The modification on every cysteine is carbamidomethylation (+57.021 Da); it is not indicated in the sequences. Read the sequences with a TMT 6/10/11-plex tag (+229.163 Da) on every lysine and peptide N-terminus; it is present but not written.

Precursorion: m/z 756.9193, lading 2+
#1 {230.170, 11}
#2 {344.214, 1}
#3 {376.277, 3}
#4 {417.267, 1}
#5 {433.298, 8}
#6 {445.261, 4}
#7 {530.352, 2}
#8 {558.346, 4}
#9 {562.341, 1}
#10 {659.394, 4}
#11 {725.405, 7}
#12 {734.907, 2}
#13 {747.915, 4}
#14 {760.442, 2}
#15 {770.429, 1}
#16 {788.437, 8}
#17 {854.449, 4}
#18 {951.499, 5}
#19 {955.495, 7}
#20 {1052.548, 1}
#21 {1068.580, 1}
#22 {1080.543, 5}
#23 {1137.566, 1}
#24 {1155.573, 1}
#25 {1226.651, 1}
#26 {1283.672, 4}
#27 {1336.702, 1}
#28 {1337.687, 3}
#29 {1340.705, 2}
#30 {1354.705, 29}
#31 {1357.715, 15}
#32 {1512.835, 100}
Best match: GGTLTQ[Deamidated]YEGK, probability 0.99
Modifications: deamidation on Q6 | Molecular formula: C61[13C]8H111N13[15N]2O22 | Intensity explained: 77% | Cleavages seen: 9 of 9 | Protein: UTP--glucose-1-phosphate uridylyltransferase (Ugp2, Q91ZJ5) | Residues: 292-301 | Taxon: Mus musculus | Residues whose order the peaks leave open: none
Peak assignments: cleaved tag (230.170), b(2) (344.214), y(1) (376.277), a(3) (417.267), y(2) (433.298), b(3) (445.261), a(4) (530.352), b(4) (558.346), y(3) (562.341), b(5) (659.394), y(4) (725.405), parent-18(2+) (747.915), a(6) (760.442), b(6)-18 (770.429), b(6) (788.437), y(5) (854.449), b(7) (951.499), y(6) (955.495), a(8) (1052.548), y(7) (1068.580), b(8) (1080.543), b(9) (1137.566), y(9) (1226.651), parent (1512.835)

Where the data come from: Source organism: Mus musculus. The sample: strain: C57BL/6J background; material: liver; tmt channels: wild type and ob/ob mouse livers. Enzyme: trypsin. Analysis was carried out on Orbitrap Fusion Lumos. Peaks come from MaxQuant's processed lists, in which most multiply charged fragments are given as 1+.